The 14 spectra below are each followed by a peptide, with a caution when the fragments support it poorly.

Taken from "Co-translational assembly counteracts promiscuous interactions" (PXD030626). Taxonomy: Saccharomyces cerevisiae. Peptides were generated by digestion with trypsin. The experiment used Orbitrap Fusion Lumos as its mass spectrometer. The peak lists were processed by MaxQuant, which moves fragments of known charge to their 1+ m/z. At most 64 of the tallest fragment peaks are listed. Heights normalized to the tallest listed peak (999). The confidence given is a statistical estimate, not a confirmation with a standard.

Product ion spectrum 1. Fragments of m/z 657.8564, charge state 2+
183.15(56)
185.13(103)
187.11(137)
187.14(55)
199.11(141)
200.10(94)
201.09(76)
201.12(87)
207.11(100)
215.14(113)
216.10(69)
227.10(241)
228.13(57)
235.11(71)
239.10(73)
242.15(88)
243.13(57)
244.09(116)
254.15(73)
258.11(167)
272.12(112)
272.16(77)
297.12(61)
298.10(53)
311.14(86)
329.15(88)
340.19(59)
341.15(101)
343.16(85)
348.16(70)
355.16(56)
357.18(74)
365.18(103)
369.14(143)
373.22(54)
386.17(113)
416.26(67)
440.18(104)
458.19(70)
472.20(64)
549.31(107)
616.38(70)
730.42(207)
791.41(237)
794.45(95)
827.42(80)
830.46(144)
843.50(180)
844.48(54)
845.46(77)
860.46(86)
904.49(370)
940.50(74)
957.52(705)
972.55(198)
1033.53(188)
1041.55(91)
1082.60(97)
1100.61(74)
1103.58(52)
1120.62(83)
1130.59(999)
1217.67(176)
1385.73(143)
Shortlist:
  DVQELNSIIQR	0.90
Calculated monoisotopic mass: 1313.6939 Da | Mass error: +3.3 ppm | Intensity explained: 14% | Precursor neutral mass: 1313.698 Da
Peak identities: 187.11 -> a2, 343.16 -> b3, 416.26 -> y3, 472.20 -> b4, 616.38 -> y5, 730.42 -> y6, 843.50 -> y7, 972.55 -> y8, 1082.60 -> y9-H2O, 1100.61 -> y9

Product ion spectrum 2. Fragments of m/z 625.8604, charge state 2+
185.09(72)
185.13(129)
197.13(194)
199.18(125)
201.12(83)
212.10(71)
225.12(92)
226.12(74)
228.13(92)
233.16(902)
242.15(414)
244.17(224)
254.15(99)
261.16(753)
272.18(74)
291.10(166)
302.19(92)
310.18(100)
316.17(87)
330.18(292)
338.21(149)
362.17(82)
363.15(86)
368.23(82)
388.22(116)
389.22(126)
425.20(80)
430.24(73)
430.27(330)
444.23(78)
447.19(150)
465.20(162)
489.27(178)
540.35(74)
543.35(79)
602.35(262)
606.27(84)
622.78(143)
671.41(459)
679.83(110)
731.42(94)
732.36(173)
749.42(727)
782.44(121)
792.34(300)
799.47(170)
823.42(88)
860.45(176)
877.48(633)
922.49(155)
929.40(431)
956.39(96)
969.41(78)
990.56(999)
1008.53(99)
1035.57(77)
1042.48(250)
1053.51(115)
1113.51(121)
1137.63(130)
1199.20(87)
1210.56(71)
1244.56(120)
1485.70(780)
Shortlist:
  LFLQFLTGSPK	0.99
Calculated monoisotopic mass: 1249.7071 Da | Mass error: -0.6 ppm | Intensity explained: 44% | Precursor neutral mass: 1249.706 Da
Peak identities: 185.09 -> internal SP, 233.16 -> a2, 242.15 -> internal LQ, 244.17 -> y2, 261.16 -> b2, 388.22 -> y4, 389.22 -> internal FLQ, 430.24 -> y8-H2O^2+, 489.27 -> y5, 602.35 -> y6, 749.42 -> y7, 860.45 -> y8-NH3, 877.48 -> y8, 990.56 -> y9, 1137.63 -> y10

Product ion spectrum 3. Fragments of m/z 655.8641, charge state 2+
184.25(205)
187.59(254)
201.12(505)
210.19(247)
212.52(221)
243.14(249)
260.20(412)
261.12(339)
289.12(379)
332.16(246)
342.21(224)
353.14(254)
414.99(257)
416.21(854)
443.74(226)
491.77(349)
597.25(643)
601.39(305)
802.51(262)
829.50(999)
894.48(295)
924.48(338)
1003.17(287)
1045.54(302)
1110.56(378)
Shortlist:
  [Gln->pyro-Glu]-QELQDLILDLK	0.90
Calculated monoisotopic mass: 1309.7129 Da | Mass error: +0.5 ppm | Intensity explained: 29% | Precursor neutral mass: 1309.714 Da
Peak identities: 260.20 -> y2, 342.21 -> internal DLI, 597.25 -> b5, 601.39 -> y5, 829.50 -> y7

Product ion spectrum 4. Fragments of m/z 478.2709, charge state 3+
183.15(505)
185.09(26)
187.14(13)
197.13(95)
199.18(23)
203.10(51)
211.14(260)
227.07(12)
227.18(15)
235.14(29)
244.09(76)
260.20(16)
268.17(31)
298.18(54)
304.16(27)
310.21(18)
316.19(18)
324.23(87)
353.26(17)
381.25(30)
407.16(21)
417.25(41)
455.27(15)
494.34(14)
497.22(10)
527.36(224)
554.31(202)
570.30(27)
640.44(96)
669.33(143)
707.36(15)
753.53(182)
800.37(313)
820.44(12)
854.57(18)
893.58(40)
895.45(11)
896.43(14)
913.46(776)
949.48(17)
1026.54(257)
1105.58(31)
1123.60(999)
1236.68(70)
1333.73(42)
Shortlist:
  VPLPILMDHIER	0.99
Calculated monoisotopic mass: 1431.7908 Da | Mass error: +0.0 ppm | Intensity explained: 80% | Precursor neutral mass: 1431.791 Da
Peak identities: 183.15 -> internal PL-CO, 197.13 -> b2, 199.18 -> internal IL-CO, 211.14 -> internal PL, 227.18 -> internal IL, 304.16 -> y2, 310.21 -> b3, 324.23 -> internal LPI, 417.25 -> y3, 497.22 -> internal LMDH, 554.31 -> y4, 570.30 -> internal PILMD, 669.33 -> y5, 707.36 -> internal PILMDH, 800.37 -> y6, 895.45 -> y7-H2O, 896.43 -> y7-NH3, 913.46 -> y7, 1026.54 -> y8, 1105.58 -> y9-H2O, 1123.60 -> y9, 1236.68 -> y10, 1333.73 -> y11

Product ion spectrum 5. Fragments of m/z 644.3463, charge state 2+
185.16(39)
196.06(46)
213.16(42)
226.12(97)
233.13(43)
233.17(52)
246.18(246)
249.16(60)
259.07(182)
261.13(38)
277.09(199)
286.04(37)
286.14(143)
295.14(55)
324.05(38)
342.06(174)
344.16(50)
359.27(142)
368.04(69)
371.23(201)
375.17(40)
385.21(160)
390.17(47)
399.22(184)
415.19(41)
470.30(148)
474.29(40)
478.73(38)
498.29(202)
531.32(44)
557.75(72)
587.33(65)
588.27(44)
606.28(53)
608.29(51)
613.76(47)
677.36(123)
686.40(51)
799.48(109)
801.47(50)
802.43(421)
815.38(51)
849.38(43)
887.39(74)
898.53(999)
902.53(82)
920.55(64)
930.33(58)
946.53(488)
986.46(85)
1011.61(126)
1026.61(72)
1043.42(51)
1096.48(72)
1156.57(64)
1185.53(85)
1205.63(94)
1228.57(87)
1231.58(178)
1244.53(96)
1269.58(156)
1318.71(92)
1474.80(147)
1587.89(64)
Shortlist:
  EM[Oxidation]IPEALEVLK	0.90
Calculated monoisotopic mass: 1286.6792 Da | Mass error: -0.9 ppm | Intensity explained: 26% | Precursor neutral mass: 1286.678 Da
Peak identities: 259.07 -> b2-H2O, 277.09 -> b2, 359.27 -> y3, 390.17 -> b3, 470.30 -> y4-H2O, 801.47 -> y7, 898.53 -> y8, 1011.61 -> y9

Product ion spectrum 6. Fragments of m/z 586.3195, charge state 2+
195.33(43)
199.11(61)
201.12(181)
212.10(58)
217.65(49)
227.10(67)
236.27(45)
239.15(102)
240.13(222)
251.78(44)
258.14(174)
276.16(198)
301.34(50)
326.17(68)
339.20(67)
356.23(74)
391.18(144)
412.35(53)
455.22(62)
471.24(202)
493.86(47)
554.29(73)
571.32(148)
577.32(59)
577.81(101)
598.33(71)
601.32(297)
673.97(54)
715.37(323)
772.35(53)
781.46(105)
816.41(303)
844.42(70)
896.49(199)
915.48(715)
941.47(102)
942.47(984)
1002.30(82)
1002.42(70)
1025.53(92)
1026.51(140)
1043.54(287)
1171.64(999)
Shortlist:
  KQVTNPIDEK	0.99
Calculated monoisotopic mass: 1170.6245 Da | Mass error: -0.0 ppm | Intensity explained: 66% | Precursor neutral mass: 1170.624 Da
Peak identities: 201.12 -> internal VT, 212.10 -> internal NP, 239.15 -> b2-H2O, 240.13 -> b2-NH3, 258.14 -> y2-H2O, 276.16 -> y2, 326.17 -> internal PID, 339.20 -> b3-NH3, 356.23 -> b3, 391.18 -> y3, 455.22 -> internal PIDE, 554.29 -> b5-NH3, 571.32 -> b5, 577.32 -> parent-H2O^2+, 577.81 -> parent-NH3^2+, 601.32 -> y5, 781.46 -> b7, 816.41 -> y7, 896.49 -> b8, 915.48 -> y8, 1025.53 -> b9, 1026.51 -> y9-NH3, 1043.54 -> y9, 1171.64 -> parent

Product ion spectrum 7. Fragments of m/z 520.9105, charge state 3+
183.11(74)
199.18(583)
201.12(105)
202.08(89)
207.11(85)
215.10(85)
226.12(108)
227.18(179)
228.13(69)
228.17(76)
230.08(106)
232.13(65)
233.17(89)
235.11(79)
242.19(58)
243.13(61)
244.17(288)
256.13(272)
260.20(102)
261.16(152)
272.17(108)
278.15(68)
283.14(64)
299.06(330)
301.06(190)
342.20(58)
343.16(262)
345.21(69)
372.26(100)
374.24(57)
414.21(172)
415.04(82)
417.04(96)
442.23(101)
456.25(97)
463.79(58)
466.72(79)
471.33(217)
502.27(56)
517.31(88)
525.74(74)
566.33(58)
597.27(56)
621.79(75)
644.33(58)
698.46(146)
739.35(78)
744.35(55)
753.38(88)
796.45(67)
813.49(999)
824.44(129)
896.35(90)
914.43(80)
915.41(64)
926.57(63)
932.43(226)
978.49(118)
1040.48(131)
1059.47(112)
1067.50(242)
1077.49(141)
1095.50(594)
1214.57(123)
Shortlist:
  KKNEEDSTYFSNV	0.90
Calculated monoisotopic mass: 1559.7104 Da | Mass error: -0.4 ppm | Intensity explained: 19% | Precursor neutral mass: 1559.710 Da
Peak identities: 215.10 -> y2-NH3, 232.13 -> y2, 466.72 -> b8^2+, 621.79 -> b10^2+, 744.35 -> b6, 914.43 -> b8-H2O, 915.41 -> b8-NH3, 932.43 -> b8, 1067.50 -> a9, 1077.49 -> b9-H2O, 1095.50 -> b9

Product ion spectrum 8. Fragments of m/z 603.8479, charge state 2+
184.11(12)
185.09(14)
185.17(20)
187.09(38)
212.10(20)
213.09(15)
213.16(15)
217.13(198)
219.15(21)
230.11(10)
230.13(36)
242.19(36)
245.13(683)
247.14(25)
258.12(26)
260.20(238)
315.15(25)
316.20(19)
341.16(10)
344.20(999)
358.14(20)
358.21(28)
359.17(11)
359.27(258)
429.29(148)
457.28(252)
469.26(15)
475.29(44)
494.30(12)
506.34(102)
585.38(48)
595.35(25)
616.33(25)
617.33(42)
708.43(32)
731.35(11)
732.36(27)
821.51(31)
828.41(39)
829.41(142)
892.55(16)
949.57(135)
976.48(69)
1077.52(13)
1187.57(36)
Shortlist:
  AWGALITTFVK	0.90
Calculated monoisotopic mass: 1205.6808 Da | Mass error: +0.3 ppm | Intensity explained: 9% | Precursor neutral mass: 1205.681 Da
Peak identities: 230.13 -> a2, 258.12 -> b2, 315.15 -> b3, 475.29 -> y9^2+, 494.30 -> y4, 595.35 -> y5, 708.43 -> y6, 821.51 -> y7, 892.55 -> y8, 949.57 -> y9

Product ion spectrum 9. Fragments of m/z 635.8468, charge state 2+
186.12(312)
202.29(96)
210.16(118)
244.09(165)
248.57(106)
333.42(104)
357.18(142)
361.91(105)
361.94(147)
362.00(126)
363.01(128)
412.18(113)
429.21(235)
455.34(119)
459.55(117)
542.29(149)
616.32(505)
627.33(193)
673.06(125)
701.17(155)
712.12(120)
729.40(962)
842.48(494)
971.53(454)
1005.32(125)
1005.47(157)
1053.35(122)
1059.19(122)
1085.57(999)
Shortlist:
  GKNEIIQNAQR	0.99
Calculated monoisotopic mass: 1269.6789 Da | Mass error: +0.1 ppm | Intensity explained: 69% | Precursor neutral mass: 1269.679 Da
Peak identities: 186.12 -> b2, 244.09 -> internal NE, 357.18 -> internal NEI, 412.18 -> b4-NH3, 429.21 -> b4, 542.29 -> b5, 616.32 -> y5, 627.33 -> parent-NH3^2+, 729.40 -> y6, 842.48 -> y7, 971.53 -> y8, 1085.57 -> y9

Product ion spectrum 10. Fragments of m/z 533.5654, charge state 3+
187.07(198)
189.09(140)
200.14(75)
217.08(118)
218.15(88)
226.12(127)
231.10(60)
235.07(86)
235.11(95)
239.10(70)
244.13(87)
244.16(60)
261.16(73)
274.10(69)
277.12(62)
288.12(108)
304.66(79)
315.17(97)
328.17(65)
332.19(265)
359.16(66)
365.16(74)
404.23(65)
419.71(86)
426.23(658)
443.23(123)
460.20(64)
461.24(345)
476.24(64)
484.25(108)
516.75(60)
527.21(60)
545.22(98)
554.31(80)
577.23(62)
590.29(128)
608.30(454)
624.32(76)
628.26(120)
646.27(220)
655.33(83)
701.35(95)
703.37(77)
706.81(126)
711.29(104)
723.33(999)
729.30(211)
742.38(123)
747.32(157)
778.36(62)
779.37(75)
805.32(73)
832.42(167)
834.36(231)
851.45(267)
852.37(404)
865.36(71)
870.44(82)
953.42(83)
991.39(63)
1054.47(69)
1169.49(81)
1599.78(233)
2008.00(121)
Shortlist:
  GEDKDTTEDFENAK	0.99
Calculated monoisotopic mass: 1597.6744 Da | Mass error: -0.0 ppm | Intensity explained: 61% | Precursor neutral mass: 1597.674 Da
Peak identities: 187.07 -> b2, 189.09 -> internal DT-CO, 200.14 -> y2-H2O, 217.08 -> internal DT, 218.15 -> y2, 231.10 -> internal TE, 244.13 -> internal DK, 274.10 -> a3, 277.12 -> internal FE, 304.66 -> y5^2+, 315.17 -> y3-NH3, 332.19 -> y3, 359.16 -> internal DKD, 365.16 -> b7-H2O^2+, 443.23 -> y4-H2O, 460.20 -> internal DKDT, 461.24 -> y4, 527.21 -> b5-H2O, 545.22 -> b5, 590.29 -> y5-H2O, 608.30 -> y5, 628.26 -> b6-H2O, 646.27 -> b6, 706.81 -> y12^2+, 723.33 -> y6, 729.30 -> b7-H2O, 747.32 -> b7, 834.36 -> y7-H2O, 852.37 -> y7, 953.42 -> y8, 991.39 -> b9, 1054.47 -> y9, 1169.49 -> y10

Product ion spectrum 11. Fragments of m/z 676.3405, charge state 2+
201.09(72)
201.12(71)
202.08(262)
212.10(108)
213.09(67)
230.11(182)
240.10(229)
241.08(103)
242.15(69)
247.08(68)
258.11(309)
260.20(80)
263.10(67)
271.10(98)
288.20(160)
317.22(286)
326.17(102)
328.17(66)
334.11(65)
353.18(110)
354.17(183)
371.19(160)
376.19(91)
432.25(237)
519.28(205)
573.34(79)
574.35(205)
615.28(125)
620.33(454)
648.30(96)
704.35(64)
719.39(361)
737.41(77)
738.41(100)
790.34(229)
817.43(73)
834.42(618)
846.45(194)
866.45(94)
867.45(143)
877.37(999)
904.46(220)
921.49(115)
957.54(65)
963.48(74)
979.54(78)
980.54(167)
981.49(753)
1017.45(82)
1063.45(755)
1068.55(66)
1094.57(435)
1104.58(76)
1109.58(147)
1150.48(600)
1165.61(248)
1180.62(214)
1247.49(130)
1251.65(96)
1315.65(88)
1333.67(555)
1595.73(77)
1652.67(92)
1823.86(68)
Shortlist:
  QNLEYLEDSLK	0.90
Calculated monoisotopic mass: 1350.6667 Da | Mass error: -0.2 ppm | Intensity explained: 4% | Precursor neutral mass: 1350.666 Da
Peak identities: 260.20 -> y2, 648.30 -> b5, 867.45 -> y7, 1109.58 -> y9

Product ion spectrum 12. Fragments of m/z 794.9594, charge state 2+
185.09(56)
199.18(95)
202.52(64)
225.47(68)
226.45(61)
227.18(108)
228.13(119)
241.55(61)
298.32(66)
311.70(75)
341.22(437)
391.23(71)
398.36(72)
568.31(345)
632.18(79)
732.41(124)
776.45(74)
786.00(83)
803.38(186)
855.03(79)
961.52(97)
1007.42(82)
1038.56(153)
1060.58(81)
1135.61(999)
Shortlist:
  LLNLPPFQVSSFVK	0.90
Calculated monoisotopic mass: 1587.9025 Da | Mass error: +1.1 ppm | Intensity explained: 60% | Precursor neutral mass: 1587.904 Da
Peak identities: 199.18 -> a2, 227.18 -> b2, 228.13 -> internal LN, 341.22 -> b3, 568.31 -> y10^2+, 1038.56 -> y9, 1135.61 -> y10

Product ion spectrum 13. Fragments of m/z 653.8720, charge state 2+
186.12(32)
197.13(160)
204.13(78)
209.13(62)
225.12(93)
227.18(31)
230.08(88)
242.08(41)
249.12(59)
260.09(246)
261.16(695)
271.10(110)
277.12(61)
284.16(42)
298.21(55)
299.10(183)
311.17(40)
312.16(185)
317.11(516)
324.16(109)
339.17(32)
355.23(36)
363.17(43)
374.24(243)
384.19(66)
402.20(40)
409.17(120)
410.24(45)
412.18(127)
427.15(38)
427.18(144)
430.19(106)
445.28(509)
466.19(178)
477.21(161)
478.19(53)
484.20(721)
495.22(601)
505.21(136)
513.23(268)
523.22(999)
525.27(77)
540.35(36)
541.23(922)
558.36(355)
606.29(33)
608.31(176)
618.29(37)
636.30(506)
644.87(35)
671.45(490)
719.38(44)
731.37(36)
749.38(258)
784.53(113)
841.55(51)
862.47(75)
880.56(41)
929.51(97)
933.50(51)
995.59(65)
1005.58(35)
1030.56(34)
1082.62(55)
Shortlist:
  SKEQYILAQVK	0.75
Precursor neutral mass: 1305.729 Da
Peak identities: 298.21 -> internal ILA, 374.24 -> y3, 445.28 -> y4, 558.36 -> y5, 608.31 -> a5, 618.29 -> b5-H2O, 636.30 -> b5, 644.87 -> parent-H2O^2+, 671.45 -> y6, 731.37 -> b6-H2O, 749.38 -> b6, 862.47 -> b7, 933.50 -> b8

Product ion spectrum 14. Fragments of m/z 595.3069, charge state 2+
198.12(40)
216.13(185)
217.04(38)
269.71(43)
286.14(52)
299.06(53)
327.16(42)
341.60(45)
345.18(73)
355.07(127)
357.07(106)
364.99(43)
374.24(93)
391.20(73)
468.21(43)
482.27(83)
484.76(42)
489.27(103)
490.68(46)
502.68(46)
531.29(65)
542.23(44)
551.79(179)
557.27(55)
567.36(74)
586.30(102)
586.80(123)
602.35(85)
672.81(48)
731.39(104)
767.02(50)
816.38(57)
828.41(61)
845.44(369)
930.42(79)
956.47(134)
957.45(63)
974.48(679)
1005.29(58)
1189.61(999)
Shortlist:
  SKENELDNLK	0.99
Calculated monoisotopic mass: 1188.5986 Da | Mass error: +0.5 ppm | Intensity explained: 74% | Precursor neutral mass: 1188.599 Da
Peak identities: 198.12 -> b2-H2O, 216.13 -> b2, 327.16 -> b3-H2O, 345.18 -> b3, 374.24 -> y3, 489.27 -> y4, 551.79 -> y9^2+, 586.30 -> parent-H2O^2+, 586.80 -> parent-NH3^2+, 602.35 -> y5, 731.39 -> y6, 816.38 -> b7, 828.41 -> y7-NH3, 845.44 -> y7, 930.42 -> b8, 956.47 -> y8-H2O, 957.45 -> y8-NH3, 974.48 -> y8, 1189.61 -> parent